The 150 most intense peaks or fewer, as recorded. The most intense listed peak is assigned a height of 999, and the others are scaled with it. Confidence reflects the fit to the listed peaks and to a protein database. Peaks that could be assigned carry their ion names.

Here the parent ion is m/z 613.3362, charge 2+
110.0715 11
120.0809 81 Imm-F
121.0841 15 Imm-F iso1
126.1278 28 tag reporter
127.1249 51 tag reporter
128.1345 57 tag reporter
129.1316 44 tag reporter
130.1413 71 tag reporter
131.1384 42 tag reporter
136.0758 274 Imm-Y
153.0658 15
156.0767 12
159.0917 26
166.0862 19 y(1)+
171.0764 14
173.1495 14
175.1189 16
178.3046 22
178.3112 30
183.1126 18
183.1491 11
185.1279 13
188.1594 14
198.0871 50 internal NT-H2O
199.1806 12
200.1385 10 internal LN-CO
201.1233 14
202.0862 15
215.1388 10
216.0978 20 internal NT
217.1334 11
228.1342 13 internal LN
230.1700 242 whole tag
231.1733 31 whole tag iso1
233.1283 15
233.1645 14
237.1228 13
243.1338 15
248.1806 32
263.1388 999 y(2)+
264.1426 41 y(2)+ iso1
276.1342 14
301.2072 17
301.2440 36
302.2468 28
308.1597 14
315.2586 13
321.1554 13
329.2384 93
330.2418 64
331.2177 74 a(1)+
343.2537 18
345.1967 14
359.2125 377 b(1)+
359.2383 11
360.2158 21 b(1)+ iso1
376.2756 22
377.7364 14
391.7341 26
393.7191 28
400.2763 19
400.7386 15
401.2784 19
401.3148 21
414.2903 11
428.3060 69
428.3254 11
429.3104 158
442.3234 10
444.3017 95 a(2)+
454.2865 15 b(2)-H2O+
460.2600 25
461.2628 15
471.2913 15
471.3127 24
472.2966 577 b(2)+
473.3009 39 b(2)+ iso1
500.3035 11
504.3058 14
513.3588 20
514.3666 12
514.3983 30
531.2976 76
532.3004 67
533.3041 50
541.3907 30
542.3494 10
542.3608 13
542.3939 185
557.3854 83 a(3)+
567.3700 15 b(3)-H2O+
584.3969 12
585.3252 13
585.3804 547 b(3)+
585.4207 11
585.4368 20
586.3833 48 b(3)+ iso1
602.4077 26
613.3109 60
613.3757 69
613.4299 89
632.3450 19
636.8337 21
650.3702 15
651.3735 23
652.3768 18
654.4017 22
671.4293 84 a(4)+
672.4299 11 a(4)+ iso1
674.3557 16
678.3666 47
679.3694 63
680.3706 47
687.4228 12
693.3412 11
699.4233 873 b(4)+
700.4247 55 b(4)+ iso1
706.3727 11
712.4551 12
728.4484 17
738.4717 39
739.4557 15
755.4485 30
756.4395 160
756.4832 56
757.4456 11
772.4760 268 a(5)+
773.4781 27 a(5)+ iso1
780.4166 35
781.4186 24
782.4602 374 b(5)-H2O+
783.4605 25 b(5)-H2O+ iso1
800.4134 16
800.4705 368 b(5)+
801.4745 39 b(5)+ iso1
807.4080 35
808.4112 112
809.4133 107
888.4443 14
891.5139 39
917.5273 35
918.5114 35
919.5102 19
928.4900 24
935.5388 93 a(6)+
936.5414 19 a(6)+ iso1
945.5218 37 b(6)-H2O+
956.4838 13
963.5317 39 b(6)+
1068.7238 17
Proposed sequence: [TMT6plex]-ELLNTYPF
P(correct): 99%
PTMs: a TMT 6/10/11-plex tag on the N-terminus | Formula: C56[13C]4H89N10[15N]O16 | Mass error: -1.2 ppm | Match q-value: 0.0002 | From protein: Unconventional myosin-VIIb (Myo7b, Q99MZ6) | Position in protein: 2041-2048 | Protein's organism: Mus musculus | Precursor neutral mass: 1224.658 Da | Residues the ladder does not order: none

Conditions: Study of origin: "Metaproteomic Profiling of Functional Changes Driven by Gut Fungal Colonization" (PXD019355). Species: Mus musculus. Experimental condition: material: jejunal tissue. Protein cleavage by trypsin. Spectra were acquired by HCD fragmentation; the instrument was Orbitrap Fusion Lumos.